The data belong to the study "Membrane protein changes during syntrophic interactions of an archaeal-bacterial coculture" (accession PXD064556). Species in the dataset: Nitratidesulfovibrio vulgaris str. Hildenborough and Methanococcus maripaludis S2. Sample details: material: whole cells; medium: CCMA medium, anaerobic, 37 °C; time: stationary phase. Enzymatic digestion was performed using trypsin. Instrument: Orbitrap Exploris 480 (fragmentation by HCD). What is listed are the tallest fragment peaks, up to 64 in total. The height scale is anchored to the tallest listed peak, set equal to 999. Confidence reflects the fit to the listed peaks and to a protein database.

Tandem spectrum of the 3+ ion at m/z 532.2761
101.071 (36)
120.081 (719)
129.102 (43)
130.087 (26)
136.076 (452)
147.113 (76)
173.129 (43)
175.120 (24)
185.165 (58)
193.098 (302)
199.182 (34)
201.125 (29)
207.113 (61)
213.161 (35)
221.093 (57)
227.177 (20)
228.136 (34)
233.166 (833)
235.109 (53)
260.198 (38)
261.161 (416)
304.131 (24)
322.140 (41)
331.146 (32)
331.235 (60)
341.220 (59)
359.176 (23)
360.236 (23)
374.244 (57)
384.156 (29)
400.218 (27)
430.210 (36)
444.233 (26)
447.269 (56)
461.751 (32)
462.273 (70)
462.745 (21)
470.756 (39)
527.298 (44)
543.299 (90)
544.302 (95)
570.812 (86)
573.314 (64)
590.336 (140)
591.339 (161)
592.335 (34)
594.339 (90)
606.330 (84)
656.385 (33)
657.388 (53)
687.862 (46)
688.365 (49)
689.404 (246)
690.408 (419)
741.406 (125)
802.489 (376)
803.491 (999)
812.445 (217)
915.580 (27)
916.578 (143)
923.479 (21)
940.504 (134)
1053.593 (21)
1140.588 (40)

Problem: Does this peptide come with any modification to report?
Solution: No modification to report.

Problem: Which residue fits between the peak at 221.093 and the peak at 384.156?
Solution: The match is tyrosine (Y): gap 163.063, residue mass 163.063.

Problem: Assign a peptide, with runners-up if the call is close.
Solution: GYYASLQAFFSGKR
P(correct): 99%

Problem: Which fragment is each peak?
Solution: 175.120 [y1], 360.236 [y3], 447.269 [y4], 594.339 [y5], 741.406 [y6], 812.445 [y7], 940.504 [y8], 470.756 [y8++], 1053.593 [y9], 527.298 [y9++], 570.812 [y10++], 606.330 [y11++], 687.862 [y12++], 221.093 [b2], 384.156 [b3], 923.479 [y8-NH3], 461.751 [y8-H2O++], 193.098 [a2], 304.131 [int YAS-H2O], 322.140 [int YAS], 400.218 [int ASLQ], 101.071 [imm(Q)], 120.081 [imm(F)], 136.076 [imm(Y)], 688.365 [y12++ isotope]
Probable second peptide in the scan: FLLVQMAIK [z=2] - 147.113 [y1], 260.198 [y2], 261.161 [b2], 331.235 [y3], 374.244 [b3], 462.273 [y4], 590.336 [y5], 689.404 [y6], 802.489 [y7]